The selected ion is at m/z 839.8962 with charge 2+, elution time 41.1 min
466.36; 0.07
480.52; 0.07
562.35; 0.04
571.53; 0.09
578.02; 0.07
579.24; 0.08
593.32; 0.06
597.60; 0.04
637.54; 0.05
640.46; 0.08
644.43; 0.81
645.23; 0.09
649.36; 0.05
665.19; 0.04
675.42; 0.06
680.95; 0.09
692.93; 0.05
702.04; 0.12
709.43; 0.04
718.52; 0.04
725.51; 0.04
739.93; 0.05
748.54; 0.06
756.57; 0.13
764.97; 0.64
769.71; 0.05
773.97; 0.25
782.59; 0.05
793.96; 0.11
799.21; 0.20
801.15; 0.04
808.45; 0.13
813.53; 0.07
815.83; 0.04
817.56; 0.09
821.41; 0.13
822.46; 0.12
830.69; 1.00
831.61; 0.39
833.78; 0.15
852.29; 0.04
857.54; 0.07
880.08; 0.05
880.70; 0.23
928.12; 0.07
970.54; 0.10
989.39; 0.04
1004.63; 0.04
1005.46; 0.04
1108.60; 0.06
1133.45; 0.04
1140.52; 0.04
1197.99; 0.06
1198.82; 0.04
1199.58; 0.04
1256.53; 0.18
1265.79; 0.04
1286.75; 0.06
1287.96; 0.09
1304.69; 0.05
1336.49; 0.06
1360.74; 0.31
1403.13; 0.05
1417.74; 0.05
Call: HWVTLNEPYGYSVN [secure, 99%]
Modified residues: none; Monoisotopic mass: 1677.7787 Da; Intensity explained: 37%; Bond coverage: 6 of 13; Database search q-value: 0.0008; Stretches of unproven order: H1-V3, T4-E7, G10-Y11, S12-V13
Peaks accounted for: b11++ 680.95 | y6+ 702.04 | b13-H2O++ 764.97 | b13++ 773.97 | y7+ 799.21 | precursor-H2O++ 830.69 | b9+ 1140.52 | y11+ 1256.53 | b11+ 1360.74

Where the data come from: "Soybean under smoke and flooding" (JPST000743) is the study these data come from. Conditions of this sample: organism: Glycine max. The protease here was trypsin. What were the spectra measured on? LTQ Orbitrap. Expect fragment mass errors of up to 0.5 m/z.